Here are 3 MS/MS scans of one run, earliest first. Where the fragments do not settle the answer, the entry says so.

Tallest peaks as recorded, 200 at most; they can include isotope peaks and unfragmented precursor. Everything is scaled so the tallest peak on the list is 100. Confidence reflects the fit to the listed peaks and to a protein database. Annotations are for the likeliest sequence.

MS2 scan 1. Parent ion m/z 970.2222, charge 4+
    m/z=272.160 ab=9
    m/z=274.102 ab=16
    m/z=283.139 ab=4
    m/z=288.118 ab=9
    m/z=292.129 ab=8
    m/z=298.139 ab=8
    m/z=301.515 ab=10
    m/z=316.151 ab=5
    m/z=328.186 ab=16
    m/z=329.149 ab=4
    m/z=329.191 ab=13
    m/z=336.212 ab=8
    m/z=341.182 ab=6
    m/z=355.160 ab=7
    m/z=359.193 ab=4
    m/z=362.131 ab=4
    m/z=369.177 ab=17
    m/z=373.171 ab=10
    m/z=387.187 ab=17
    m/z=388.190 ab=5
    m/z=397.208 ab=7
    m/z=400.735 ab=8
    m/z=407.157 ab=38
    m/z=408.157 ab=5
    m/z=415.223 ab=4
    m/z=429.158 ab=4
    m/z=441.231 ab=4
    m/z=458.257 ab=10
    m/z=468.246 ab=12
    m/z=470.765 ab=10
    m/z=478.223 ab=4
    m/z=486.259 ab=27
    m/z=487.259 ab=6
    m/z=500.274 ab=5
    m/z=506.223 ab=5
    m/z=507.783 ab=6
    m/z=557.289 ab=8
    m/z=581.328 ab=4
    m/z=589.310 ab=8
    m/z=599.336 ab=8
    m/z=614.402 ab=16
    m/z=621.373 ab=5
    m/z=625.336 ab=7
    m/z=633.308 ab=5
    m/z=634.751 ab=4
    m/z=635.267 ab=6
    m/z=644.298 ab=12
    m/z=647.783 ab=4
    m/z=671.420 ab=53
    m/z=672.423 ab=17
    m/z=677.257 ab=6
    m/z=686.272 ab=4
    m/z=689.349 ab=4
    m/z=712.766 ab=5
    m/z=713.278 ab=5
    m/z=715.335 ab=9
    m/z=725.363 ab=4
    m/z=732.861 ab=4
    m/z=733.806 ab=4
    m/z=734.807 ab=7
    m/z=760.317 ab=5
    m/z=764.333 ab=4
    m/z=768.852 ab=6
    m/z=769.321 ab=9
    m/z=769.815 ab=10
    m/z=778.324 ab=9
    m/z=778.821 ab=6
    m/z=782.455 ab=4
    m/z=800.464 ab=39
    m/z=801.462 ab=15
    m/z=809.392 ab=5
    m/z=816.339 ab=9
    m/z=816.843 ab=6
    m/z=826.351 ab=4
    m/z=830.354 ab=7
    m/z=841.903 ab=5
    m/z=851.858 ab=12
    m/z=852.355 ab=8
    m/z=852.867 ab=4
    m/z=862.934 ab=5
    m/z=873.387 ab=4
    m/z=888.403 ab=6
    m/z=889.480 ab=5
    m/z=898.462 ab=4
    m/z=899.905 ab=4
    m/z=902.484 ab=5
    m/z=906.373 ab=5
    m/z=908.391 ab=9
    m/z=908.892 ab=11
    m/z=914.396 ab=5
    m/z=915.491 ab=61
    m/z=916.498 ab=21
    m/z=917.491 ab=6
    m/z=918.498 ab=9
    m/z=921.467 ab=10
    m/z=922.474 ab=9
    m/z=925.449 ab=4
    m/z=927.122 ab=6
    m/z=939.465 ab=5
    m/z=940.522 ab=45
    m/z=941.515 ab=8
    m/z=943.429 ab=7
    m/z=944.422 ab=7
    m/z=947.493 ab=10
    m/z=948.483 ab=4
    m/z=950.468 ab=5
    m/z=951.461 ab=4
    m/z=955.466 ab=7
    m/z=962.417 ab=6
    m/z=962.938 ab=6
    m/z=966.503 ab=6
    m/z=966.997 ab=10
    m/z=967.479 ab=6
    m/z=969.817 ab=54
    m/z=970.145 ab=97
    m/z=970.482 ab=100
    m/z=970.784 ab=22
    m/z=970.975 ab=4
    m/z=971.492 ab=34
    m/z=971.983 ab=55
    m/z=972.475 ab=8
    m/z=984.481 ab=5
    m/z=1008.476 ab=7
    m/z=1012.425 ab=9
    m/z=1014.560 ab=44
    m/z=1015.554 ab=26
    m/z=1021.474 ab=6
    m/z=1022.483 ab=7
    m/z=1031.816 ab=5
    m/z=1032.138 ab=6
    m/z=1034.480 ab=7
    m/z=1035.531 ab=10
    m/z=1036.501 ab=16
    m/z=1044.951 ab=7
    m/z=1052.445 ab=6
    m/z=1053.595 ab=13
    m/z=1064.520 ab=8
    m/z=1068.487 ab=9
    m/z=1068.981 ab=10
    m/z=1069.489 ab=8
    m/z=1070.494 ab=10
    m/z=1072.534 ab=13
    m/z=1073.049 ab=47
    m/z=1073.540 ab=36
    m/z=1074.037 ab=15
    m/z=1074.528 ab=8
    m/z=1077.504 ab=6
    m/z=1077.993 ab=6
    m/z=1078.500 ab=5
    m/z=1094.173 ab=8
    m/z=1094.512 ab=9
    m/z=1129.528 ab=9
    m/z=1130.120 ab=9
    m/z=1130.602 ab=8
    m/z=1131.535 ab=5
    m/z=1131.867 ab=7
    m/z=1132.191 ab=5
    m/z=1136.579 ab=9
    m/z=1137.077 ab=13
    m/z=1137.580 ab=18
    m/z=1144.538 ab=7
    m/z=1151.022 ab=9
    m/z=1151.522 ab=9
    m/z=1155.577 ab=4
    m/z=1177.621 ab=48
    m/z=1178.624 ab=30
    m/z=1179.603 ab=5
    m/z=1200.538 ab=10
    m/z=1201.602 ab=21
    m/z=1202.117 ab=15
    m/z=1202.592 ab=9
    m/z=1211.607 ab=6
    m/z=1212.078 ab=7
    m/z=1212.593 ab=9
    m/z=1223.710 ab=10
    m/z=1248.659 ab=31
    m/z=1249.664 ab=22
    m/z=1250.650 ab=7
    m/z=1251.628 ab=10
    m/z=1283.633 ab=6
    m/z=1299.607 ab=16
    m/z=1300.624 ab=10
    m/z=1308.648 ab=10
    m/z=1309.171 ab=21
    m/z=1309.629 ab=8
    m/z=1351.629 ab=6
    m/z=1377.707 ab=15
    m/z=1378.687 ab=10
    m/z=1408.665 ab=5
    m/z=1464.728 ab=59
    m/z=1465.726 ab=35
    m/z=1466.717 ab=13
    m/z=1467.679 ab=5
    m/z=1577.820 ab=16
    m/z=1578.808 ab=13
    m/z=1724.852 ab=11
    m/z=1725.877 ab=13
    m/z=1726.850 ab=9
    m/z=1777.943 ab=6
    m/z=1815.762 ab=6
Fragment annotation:
y5	614.402
y6 +G	671.420
y6²⁺	336.212
y7 +E	800.464
y7²⁺	400.735
y8 +D	915.491
y8²⁺	458.257
y9 +V	1014.560
y9²⁺	507.783
y10 +Y	1177.621
y10²⁺	589.310
y11 +A	1248.659
y12 +E	1377.707
y12²⁺	689.349
y13 +S	1464.728
y13²⁺	732.861
y14 +I	1577.820
y15 +F	1724.852
y15²⁺	862.934
y22²⁺	1211.607
y26³⁺	984.481
y28³⁺ +AA	1031.816
y31³⁺ +IAN(deam)	1131.535
b3 +VLD	328.186
b4 +S	415.223
b5 +A	486.259
b6 +I	599.336
b11	1064.520
b21²⁺	1077.504
b22²⁺ +F	1151.022
y7-H2O	782.455
y8-NH3	898.462
y26-NH3²⁺	1467.679
b4-H2O	397.208
b5-H2O	468.246
b6-H2O	581.328
b20-NH3²⁺	1012.425
b21-H2O²⁺	1068.487
internal SAI	272.160
internal DSA	274.102
internal SEA	288.118
internal LDS-H2O	298.139
internal LDS	316.151
internal ASSL	359.193
internal LDSA	387.187
internal LDSA iso1	388.190
b5 iso1	487.259
y6 iso1	672.423
y7 iso1	801.462
y8 iso1	916.498
y9 iso1	1015.554
b21-H2O²⁺ iso1	1068.981
b21-H2O²⁺ iso2	1069.489
y31³⁺ iso1	1131.867
b22²⁺ iso1	1151.522
y10 iso1	1178.624
y11 iso1	1249.664
y13 iso1	1465.726
y13 iso2	1466.717
Best candidate: VLDSAIAN(deam)AAHNYDHSDASSLFISEAYVDEGPTLKR, 40%; alternatively VLDSAIANAAHN(deam)YDHSDASSLFISEAYVDEGPTLKR, 30%; alternatively anything else, 30%
The doubt is over which residue is modified.
Neutral mass: 3876.860 Da

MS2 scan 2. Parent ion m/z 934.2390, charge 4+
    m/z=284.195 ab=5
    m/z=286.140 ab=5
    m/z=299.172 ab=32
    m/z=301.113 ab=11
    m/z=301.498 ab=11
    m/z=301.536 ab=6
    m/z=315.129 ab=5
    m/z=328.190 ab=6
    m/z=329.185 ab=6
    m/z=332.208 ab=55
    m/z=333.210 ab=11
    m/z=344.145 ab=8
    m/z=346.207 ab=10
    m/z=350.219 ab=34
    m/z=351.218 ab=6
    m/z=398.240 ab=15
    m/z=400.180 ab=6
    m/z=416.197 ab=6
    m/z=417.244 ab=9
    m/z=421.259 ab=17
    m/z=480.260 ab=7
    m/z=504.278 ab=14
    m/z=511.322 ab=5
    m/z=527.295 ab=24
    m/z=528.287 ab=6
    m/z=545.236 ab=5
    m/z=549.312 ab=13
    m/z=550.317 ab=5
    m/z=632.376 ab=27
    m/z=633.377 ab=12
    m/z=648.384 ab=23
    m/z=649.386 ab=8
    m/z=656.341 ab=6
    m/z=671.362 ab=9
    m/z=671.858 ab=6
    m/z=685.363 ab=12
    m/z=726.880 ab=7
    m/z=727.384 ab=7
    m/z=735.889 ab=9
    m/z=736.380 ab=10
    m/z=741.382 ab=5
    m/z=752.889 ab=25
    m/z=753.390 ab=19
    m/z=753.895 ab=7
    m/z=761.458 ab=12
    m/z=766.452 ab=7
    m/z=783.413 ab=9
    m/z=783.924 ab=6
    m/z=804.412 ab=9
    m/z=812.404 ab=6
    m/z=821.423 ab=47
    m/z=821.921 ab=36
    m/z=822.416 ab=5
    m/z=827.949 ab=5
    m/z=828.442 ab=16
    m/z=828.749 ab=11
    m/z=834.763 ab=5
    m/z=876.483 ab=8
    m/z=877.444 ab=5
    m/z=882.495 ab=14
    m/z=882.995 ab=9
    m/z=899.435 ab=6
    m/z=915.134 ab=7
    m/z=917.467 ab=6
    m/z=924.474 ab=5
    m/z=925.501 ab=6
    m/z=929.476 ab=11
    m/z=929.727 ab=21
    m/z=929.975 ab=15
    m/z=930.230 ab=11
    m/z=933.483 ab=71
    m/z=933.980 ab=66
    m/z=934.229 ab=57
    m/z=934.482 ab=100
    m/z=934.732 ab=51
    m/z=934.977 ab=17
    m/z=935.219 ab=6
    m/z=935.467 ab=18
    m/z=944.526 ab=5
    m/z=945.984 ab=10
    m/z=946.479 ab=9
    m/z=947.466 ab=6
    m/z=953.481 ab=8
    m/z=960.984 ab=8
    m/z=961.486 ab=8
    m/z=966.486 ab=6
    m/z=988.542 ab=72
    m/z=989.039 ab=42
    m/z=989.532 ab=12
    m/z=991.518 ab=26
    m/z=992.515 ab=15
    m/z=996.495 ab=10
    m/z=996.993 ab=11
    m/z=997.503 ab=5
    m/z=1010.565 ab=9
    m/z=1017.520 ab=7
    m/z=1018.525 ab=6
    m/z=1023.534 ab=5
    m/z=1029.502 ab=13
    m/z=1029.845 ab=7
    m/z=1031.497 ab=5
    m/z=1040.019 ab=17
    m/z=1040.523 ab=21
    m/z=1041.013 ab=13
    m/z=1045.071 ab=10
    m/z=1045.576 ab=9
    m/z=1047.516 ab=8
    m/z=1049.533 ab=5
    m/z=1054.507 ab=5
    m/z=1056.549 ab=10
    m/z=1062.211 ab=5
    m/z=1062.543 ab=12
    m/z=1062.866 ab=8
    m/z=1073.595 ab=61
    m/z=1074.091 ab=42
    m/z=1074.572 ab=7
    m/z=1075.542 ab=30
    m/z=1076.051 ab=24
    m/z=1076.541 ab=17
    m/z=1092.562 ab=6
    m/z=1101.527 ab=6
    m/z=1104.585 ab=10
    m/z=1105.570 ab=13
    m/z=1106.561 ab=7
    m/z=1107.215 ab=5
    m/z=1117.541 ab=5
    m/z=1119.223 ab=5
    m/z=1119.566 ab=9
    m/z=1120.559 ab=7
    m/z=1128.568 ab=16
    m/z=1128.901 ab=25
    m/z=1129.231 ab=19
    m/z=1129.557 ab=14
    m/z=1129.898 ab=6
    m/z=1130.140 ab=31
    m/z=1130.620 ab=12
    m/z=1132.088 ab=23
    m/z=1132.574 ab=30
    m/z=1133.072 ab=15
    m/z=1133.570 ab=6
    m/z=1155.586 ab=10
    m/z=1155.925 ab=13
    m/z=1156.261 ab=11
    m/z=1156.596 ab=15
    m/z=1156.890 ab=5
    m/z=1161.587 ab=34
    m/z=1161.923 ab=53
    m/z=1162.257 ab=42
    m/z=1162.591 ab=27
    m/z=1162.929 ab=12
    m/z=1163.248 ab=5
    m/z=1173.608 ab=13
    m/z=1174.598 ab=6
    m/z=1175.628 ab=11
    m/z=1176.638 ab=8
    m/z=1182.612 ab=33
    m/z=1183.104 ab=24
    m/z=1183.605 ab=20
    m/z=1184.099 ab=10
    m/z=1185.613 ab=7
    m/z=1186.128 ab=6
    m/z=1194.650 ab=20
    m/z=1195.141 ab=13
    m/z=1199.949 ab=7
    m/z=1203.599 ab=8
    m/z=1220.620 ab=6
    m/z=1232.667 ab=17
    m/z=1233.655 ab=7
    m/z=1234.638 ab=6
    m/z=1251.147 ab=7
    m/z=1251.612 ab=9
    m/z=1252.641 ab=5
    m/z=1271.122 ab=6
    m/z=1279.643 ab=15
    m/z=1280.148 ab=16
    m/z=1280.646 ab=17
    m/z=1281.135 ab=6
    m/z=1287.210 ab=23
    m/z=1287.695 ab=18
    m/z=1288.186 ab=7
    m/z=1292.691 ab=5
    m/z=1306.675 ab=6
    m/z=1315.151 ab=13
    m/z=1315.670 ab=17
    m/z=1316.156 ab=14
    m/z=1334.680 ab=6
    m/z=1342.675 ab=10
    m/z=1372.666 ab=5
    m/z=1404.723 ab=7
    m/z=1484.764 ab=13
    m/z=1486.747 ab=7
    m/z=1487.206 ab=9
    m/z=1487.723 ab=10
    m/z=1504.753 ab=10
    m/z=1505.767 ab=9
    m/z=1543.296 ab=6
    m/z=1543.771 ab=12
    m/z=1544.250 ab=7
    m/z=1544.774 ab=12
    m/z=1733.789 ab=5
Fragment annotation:
y3 +QAK	346.207
y4 +A	417.244
y5 +S	504.278
y6 +K	632.376
y8 +GD	804.412
y11 +GGE	1047.516
y12 +R	1203.599
y15 +TSI	1504.753
y15²⁺	752.889
y18²⁺ +TLD	917.467
y19²⁺ +S	960.984
y20²⁺ +A	996.495
y21²⁺ +S	1040.019
y22²⁺ +A	1075.542
y23²⁺ +L	1132.088
y24²⁺ +T	1182.612
y25²⁺ +H	1251.147
y26²⁺ +G	1279.643
y27²⁺ +A	1315.151
y30²⁺ +DDI	1486.747
y31²⁺ +I	1543.296
y32³⁺ +V	1062.211
y34³⁺ +AQ	1128.568
y35³⁺ +V	1161.587
b3 +HIV	350.219
b4 +A	421.259
b5 +Q	549.312
b6 +V	648.384
b7 +I	761.458
b8 +D	876.483
b9 +D	991.518
b10 +I	1104.585
b11 +A	1175.628
b12 +G	1232.667
b13²⁺ +H	685.363
b14²⁺ +T	735.889
b16²⁺ +LA	827.949
b27³⁺	915.134
y3-NH3	329.185
y11-H2O	1029.502
y12-H2O	1185.613
y21-NH3²⁺	1031.497
y24-H2O²⁺	1173.608
y26-NH3²⁺	1271.122
y27-NH3²⁺	1306.675
b3-H2O	332.208
b14-H2O²⁺	726.880
b14-NH3²⁺	727.384
b15-H2O²⁺	783.413
b15-NH3²⁺	783.924
b26-H2O²⁺	1334.680
b30-H2O²⁺	1484.764
parent-H2O⁴⁺	929.476
parent-NH3⁴⁺	929.727
parent⁴⁺	933.980
internal IVA	284.195
internal VAQ	299.172
internal GGEG	301.113
internal IDD	344.145
internal VAQV	398.240
b3-H2O iso1	333.210
b5 iso1	550.317
y6 iso1	633.377
b6 iso1	649.386
y15²⁺ iso1	753.390
y15²⁺ iso2	753.895
parent-NH3⁴⁺ iso1	929.975
parent-NH3⁴⁺ iso2	930.230
parent⁴⁺ iso1	934.229
parent⁴⁺ iso2	934.482
parent⁴⁺ iso3	934.732
y19²⁺ iso1	961.486
b9 iso1	992.515
y20²⁺ iso1	996.993
y20²⁺ iso2	997.503
y21²⁺ iso1	1040.523
y32³⁺ iso1	1062.543
y22²⁺ iso1	1076.051
y34³⁺ iso1	1128.901
y34³⁺ iso2	1129.231
y34³⁺ iso3	1129.557
y35³⁺ iso1	1161.923
y35³⁺ iso2	1162.257
y35³⁺ iso3	1162.591
b11 iso1	1176.638
y24²⁺ iso1	1183.104
y24²⁺ iso2	1183.605
y24²⁺ iso3	1184.099
y26²⁺ iso1	1280.148
y26²⁺ iso2	1280.646
y15 iso1	1505.767
Best candidate: HIVAQVIDDIAGHTLASASTLDTSIRGGEGDKSAQAK at M+1, 99%
Molecular formula: C157H262N48O57
Calculated mass: 3731.9078 Da
Explained intensity: 55%
Taxon: Streptomyces peucetius
Neutral mass: 3732.927 Da (M+1 peak)
Order not shown by the fragments: H1-I2, T20-D22, T23-I25, G28-E29, G30-D31, Q35-K37

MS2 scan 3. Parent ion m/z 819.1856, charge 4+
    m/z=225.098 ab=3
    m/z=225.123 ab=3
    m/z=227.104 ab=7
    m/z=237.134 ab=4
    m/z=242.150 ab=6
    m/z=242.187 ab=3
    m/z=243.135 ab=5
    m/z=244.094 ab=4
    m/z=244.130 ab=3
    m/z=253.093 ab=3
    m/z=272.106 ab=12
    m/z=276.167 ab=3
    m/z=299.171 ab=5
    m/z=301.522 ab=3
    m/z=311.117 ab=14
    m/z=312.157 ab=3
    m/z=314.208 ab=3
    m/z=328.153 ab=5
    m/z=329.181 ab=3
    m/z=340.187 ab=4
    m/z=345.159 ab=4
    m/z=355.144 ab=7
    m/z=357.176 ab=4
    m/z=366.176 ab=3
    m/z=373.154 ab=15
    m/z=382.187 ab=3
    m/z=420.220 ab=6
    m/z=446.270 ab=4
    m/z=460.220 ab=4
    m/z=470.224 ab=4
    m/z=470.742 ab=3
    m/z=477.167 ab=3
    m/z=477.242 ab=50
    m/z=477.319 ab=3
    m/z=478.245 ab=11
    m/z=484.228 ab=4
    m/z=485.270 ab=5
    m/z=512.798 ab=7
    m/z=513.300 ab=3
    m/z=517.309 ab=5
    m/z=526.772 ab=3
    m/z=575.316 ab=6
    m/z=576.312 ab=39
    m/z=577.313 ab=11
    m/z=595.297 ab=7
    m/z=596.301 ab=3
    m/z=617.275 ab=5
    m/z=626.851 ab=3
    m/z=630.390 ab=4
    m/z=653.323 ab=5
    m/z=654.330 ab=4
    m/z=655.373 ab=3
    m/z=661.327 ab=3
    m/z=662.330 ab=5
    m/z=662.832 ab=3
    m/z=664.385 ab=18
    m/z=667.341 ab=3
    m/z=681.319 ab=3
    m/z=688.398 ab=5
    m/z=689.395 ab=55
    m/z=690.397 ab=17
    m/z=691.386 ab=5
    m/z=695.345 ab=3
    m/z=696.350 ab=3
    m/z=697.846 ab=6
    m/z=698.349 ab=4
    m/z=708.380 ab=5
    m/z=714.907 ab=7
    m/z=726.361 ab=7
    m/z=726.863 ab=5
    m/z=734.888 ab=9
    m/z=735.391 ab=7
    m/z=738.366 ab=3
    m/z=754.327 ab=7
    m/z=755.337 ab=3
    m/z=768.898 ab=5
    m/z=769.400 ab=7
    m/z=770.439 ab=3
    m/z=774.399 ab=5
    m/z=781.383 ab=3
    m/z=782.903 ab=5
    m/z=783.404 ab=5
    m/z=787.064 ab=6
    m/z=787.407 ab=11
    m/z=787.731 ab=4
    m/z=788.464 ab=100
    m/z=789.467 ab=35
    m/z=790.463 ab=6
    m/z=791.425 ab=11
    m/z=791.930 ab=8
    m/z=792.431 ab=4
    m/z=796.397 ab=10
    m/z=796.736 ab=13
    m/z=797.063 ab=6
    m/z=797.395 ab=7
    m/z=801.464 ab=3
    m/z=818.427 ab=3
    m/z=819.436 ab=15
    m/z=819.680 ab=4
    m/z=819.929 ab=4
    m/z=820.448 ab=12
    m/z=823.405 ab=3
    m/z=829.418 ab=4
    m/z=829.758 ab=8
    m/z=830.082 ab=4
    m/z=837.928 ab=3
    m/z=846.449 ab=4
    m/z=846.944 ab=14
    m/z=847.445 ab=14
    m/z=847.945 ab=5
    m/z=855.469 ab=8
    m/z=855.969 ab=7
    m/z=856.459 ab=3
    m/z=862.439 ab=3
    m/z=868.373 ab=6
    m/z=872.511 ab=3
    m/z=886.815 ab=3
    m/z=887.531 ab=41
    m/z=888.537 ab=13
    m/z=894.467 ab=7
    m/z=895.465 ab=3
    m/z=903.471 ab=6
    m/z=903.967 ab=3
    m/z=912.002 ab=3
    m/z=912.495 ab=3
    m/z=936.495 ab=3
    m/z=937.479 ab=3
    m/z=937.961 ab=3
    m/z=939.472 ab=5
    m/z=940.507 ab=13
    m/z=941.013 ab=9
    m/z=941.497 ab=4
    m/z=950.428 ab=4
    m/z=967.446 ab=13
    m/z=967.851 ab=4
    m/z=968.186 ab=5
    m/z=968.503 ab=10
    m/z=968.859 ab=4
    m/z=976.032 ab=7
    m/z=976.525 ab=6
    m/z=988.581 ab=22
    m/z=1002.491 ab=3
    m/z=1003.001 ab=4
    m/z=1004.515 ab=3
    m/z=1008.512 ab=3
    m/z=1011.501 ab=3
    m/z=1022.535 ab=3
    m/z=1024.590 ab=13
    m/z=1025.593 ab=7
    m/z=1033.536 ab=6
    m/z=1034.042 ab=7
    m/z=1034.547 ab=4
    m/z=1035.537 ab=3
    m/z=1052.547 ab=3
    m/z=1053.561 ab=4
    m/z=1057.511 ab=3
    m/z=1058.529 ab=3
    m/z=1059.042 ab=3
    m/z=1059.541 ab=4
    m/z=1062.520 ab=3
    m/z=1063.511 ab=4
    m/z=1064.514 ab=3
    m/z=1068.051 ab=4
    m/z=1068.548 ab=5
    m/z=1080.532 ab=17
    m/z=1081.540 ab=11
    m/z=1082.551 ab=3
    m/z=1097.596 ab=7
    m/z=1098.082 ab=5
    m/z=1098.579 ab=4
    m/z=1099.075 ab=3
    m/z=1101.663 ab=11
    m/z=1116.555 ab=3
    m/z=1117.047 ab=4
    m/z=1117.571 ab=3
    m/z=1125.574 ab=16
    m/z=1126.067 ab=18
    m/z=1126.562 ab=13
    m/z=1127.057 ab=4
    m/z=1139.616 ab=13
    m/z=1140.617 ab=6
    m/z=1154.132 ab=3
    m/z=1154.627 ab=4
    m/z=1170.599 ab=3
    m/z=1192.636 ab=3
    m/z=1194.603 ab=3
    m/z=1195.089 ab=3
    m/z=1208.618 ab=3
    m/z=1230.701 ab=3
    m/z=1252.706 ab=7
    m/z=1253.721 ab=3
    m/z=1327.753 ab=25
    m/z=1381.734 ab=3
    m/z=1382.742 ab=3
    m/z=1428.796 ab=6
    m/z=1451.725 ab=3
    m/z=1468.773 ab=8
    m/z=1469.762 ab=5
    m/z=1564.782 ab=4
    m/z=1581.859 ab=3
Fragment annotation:
y2 +TR	276.167
y4 +GS	420.220
y5 +G	477.242
y6 +V	576.312
y7 +L	689.395
y8 +V	788.464
y9 +V	887.531
y10 +H	1024.590
y10²⁺	512.798
y11 +D	1139.616
y12 +I	1252.706
y12²⁺	626.851
y13 +E	1381.734
y14 +S	1468.773
y14²⁺	734.888
y15 +L	1581.859
y15²⁺	791.425
y16²⁺ +Q	855.469
y17²⁺ +I	912.002
y18²⁺ +G	940.507
y19²⁺ +A	976.032
y20²⁺ +D	1033.536
y21²⁺ +K	1097.596
y22²⁺ +I	1154.132
y27³⁺	967.851
b2 +C(pyrocam)K	272.106
b3 +T	373.154
b5 +PF	617.275
b6 +H	754.327
b7 +N	868.373
b8 +V	967.446
b8²⁺	484.228
b9 +I	1080.532
b10 +K	1208.618
b11²⁺ +D	662.330
b12²⁺ +A	697.846
b13 +G	1451.725
b13²⁺	726.361
b14 +I	1564.782
b14²⁺	782.903
b16²⁺ +QL	903.471
b18²⁺ +SE	1011.501
b19²⁺ +I	1068.051
b20²⁺ +D	1125.574
b21³⁺ +H	796.397
b22³⁺ +V	829.418
b23³⁺ +V	862.439
y5-NH3	460.220
y16-H2O²⁺	846.449
b3-H2O	355.144
b8-NH3	950.428
b9-H2O	1062.520
b9-NH3	1063.511
b11-H2O²⁺	653.323
b14-NH3²⁺	774.399
b15-H2O²⁺	837.928
b16-H2O²⁺	894.467
b18-H2O²⁺	1002.491
b20-H2O²⁺	1116.555
a3	345.159
internal DH-CO	225.098
internal EI-H2O	225.123
internal HV	237.134
internal IQ	242.150
internal IK	242.187
internal EI	243.135
internal DAG	244.094
internal KD	244.130
internal DH	253.093
internal GIQ	299.171
internal QLS	329.181
internal DAGI	357.176
internal IDH	366.176
internal PFH	382.187
internal PFHNV	595.297
internal PFHNVI	708.380
y5 iso1	478.245
y10²⁺ iso1	513.300
y6 iso1	577.313
internal PFHNV iso1	596.301
b11²⁺ iso1	662.832
y7 iso1	690.397
b12²⁺ iso1	698.349
b13²⁺ iso1	726.863
y14²⁺ iso1	735.391
b6 iso1	755.337
b14²⁺ iso1	783.404
y8 iso1	789.467
y8 iso2	790.463
y15²⁺ iso1	791.930
y15²⁺ iso2	792.431
b21³⁺ iso1	796.736
b22³⁺ iso1	829.758
y16²⁺ iso1	855.969
y9 iso1	888.537
b16²⁺ iso1	903.967
y17²⁺ iso1	912.495
y18²⁺ iso1	941.013
y27³⁺ iso1	968.186
b18-H2O²⁺ iso1	1003.001
y10 iso1	1025.593
y20²⁺ iso1	1034.042
y20²⁺ iso2	1034.547
b9-NH3 iso1	1064.514
b19²⁺ iso1	1068.548
b9 iso1	1081.540
b9 iso2	1082.551
b20-H2O²⁺ iso1	1117.047
b20²⁺ iso1	1126.067
b20²⁺ iso2	1126.562
b20²⁺ iso3	1127.057
y11 iso1	1140.617
y22²⁺ iso1	1154.627
y13 iso1	1382.742
Best candidate: C(pyrocam)KTPFHNVIKDAGIQLSEIDHVVLVGGSTR, 75%; alternatively anything else, 25%
Neutral mass: 3272.713 Da

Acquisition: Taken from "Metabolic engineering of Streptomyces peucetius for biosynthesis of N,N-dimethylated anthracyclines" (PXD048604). Organism: Streptomyces peucetius subsp. caesius. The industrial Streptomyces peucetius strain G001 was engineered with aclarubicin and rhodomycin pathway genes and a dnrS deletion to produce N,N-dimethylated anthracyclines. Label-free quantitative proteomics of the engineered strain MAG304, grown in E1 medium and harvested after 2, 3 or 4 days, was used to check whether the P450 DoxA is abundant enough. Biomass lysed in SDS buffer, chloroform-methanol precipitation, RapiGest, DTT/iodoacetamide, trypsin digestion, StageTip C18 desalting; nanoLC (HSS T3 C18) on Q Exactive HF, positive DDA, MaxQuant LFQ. Proteins were cut into peptides with trypsin. Instrument: Q Exactive HF, HCD.